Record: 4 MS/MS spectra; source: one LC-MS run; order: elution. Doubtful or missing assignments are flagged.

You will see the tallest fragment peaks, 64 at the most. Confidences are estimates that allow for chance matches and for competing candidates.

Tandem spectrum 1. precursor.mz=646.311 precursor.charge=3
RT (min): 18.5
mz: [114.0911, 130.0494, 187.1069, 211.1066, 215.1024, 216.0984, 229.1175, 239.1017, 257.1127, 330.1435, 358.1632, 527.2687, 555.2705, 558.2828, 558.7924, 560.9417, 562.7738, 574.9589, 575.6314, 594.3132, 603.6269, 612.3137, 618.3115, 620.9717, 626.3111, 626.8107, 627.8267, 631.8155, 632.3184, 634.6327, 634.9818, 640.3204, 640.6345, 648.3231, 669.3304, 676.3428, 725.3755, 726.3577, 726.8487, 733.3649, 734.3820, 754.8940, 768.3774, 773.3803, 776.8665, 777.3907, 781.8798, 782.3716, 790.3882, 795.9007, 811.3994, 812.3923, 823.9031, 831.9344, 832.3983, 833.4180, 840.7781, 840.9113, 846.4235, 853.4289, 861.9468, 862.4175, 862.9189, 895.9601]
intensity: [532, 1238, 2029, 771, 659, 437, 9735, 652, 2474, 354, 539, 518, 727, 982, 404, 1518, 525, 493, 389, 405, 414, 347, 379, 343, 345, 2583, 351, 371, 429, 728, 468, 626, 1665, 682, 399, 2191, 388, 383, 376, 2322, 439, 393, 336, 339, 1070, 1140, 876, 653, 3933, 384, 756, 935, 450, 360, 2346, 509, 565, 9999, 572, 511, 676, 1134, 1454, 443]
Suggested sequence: (ac)-DVTNNVHYENYRSRK (90%)
PTMs: acetylation on the N-terminus
From protein: Septin-7 (SEPTIN7, Q16181)
Protein's organism: Homo sapiens
Measured neutral mass: 1935.911 Da
Peak identities:
130.0494  a1
216.0984  int TN
229.1175  a2
239.1017  b2-H2O
257.1127  b2
358.1632  b3
558.2828  y8^2
560.9417  y13^3
626.8107  y9^2
640.6345  precursor-NH3^3
676.3428  y10^2
733.3649  y11^2
781.8798  y12-NH3^2
790.3882  y12^2
832.3983  y13-NH3^2
840.9113  y13^2

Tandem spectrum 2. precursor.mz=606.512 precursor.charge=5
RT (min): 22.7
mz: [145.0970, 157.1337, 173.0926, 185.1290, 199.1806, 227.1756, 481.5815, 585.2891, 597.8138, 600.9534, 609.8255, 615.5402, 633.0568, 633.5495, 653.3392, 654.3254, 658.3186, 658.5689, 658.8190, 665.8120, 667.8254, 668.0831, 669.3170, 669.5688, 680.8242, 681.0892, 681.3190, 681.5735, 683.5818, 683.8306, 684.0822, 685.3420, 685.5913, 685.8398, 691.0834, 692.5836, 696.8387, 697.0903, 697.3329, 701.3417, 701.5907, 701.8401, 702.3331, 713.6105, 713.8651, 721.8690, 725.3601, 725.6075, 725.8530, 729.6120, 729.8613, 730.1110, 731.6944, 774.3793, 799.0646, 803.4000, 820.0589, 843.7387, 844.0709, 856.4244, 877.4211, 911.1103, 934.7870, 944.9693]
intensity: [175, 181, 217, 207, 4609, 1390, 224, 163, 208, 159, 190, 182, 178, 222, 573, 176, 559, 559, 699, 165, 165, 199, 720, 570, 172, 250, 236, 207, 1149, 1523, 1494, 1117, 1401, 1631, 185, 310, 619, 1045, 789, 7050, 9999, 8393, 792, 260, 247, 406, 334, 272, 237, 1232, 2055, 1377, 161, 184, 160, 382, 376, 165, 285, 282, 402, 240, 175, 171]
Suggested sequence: LIATTAHERM(ox)PWYHSSLTREEAERK (90%)
PTMs: oxidation on M10
From protein: Tyrosine-protein kinase ZAP-70 (ZAP70, P43403)
Protein's organism: Homo sapiens
Measured neutral mass: 3027.524 Da
Peak identities:
199.1806  a2
227.1756  b2
481.5815  y12^3
609.8255  y10^2
653.3392  y11^2
721.8690  y12^2
774.3793  y18^3
803.4000  y13^2
820.0589  y19^3
843.7387  y20^3
844.0709  y20^3+i
877.4211  y21^3
911.1103  y22^3
934.7870  y23^3
944.9693  y15^2

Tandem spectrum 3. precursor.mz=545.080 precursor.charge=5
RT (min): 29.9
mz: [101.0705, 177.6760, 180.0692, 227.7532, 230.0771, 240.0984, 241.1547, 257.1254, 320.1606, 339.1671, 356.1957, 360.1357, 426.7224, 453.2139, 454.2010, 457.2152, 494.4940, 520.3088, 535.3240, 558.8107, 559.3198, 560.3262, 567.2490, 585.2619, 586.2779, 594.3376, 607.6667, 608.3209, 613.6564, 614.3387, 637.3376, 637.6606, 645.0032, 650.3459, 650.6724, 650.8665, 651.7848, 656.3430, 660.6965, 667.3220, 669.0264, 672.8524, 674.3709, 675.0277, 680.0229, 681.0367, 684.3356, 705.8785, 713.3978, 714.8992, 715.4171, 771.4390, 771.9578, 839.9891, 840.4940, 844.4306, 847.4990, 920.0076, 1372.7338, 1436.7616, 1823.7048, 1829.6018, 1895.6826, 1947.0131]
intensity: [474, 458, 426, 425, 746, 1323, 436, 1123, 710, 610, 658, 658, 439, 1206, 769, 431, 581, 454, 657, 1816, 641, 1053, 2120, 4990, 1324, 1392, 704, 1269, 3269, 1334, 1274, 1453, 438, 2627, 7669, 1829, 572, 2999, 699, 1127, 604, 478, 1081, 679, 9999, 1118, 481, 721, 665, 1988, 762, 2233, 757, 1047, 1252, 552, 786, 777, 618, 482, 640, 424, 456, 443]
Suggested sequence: QQVDNVAQC(cam)HIQLAQSLREEARK (99%)
PTMs: carbamidomethylation on C9
From protein: Proline-serine-threonine phosphatase-interacting protein 2 (PSTPIP2, Q9H939)
Protein's organism: Homo sapiens
Measured neutral mass: 2720.364 Da
Peak identities:
101.0705  a1
230.0771  int DN
240.0984  b2-NH3
257.1254  b2
339.1671  b3-NH3
356.1957  b3
360.1357  int AQC(cam)
453.2139  b4-H2O
454.2010  b4-NH3
558.8107  y9^2
560.3262  y14^3
567.2490  b5-H2O
585.2619  b5
594.3376  y10^2
613.6564  y15^3
650.8665  y11^2
656.3430  y16^3
680.0229  y17^3
684.3356  b6
714.8992  y12^2
771.4390  y13^2

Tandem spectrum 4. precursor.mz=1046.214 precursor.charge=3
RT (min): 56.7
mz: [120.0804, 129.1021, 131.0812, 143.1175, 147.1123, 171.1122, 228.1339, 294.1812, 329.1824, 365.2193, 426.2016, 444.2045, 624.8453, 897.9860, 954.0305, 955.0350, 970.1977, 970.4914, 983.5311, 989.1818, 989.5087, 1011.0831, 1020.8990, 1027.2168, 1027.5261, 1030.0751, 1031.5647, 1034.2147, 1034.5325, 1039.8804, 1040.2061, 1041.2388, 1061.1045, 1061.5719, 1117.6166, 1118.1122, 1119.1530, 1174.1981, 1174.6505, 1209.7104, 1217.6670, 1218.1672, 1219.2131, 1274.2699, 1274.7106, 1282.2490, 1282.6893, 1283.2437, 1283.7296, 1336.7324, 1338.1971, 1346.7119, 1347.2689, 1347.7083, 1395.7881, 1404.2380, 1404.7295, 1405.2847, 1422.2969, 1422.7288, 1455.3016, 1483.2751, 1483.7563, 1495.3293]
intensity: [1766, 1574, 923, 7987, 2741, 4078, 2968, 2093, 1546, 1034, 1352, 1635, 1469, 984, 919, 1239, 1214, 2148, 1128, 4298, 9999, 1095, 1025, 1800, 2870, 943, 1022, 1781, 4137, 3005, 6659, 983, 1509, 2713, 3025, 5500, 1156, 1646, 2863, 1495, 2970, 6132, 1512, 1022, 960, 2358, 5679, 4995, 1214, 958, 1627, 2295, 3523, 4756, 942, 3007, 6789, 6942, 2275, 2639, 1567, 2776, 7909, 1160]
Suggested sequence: GLGTDEESILTLLTSRSN(deam)AQRQEISAAFK (60%); alternatively GLGTDEESILTLLTSRSNAQRQ(deam)EISAAFK (15%); alternatively GLGTDEESILTLLTSRSNAQ(deam)RQEISAAFK (15%)
Too few site-determining ions to place the modification firmly.
From protein: Annexin A5 (ANXA5, P08758)
Protein's organism: Homo sapiens
Measured neutral mass: 3135.620 Da
Peak identities under the best match:
120.0804  imm(F)
129.1021  y1-H2O
143.1175  a2
147.1123  y1
171.1122  b2
228.1339  b3
294.1812  y2
329.1824  b4
365.2193  y3
426.2016  b5-H2O
444.2045  b5
624.8453  y11^2
989.5087  y27^3
1031.5647  y9-H2O
1040.2061  precursor-H2O^3
1061.5719  y19^2
1118.1122  y20^2
1174.6505  y21^2
1218.1672  y22^2
1282.6893  y23^2
1338.1971  y24-H2O^2
1404.7295  y25^2
1483.7563  y27^2

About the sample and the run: The sample originates from Homo sapiens. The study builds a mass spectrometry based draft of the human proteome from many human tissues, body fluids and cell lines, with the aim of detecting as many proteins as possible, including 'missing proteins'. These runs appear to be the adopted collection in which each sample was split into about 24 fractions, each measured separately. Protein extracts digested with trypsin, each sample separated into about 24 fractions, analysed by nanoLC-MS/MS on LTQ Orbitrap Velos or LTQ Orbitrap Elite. The proteins had been digested by trypsin. Fragment ions were generated by HCD.